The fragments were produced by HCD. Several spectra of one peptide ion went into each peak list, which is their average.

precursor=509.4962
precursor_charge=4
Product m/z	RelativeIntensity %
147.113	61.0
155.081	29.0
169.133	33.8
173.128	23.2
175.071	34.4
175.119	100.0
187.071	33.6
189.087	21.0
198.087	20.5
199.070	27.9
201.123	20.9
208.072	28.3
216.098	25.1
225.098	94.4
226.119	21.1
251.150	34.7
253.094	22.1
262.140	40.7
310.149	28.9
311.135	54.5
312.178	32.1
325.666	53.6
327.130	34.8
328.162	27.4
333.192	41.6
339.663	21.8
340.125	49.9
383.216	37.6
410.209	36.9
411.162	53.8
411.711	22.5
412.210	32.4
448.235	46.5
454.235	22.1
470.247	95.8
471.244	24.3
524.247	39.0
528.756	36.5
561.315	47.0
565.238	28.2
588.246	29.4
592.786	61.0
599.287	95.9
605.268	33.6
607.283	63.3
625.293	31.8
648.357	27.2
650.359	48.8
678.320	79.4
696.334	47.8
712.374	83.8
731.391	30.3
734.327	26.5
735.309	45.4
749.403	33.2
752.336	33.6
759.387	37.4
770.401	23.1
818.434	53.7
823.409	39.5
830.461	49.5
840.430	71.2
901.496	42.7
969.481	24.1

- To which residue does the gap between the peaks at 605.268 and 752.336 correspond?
  Delta = 147.068; match: phenylalanine (F) (residue mass 147.068).

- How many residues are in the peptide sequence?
  The peptide is 18 residues long.

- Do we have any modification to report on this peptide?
  None.

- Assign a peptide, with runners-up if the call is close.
  - QAQYNFVGASEQLESAHR (0.99)

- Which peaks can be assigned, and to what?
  {"175.119": "y1", "312.178": "y2", "383.216": "y3", "470.247": "y4", "599.287": "y5", "712.374": "y6", "840.430": "y7", "969.481": "y8", "528.756": "y9²⁺", "592.786": "y11²⁺", "328.162": "b3", "605.268": "b5", "752.336": "b6", "823.409": "y7-NH3", "411.711": "y7-H2O²⁺", "412.210": "y7-NH3²⁺", "310.149": "b3-H2O", "311.135": "b3-NH3", "588.246": "b5-NH3", "734.327": "b6-H2O", "735.309": "b6-NH3", "198.087": "internal GAS-H2O", "216.098": "internal GAS", "524.247": "internal YNFV", "471.244": "y4 isotope"}

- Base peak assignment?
  The signal at m/z 175.119 corresponds to y1, namely the last residue (R), charge 1+.

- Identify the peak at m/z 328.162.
  At m/z 328.162: b3, corresponding to the first 3 residues (QAQ), charge 1+.

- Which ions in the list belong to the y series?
  y1, y2, y3, y4, y5, y6, y7, y8, y9 and y11.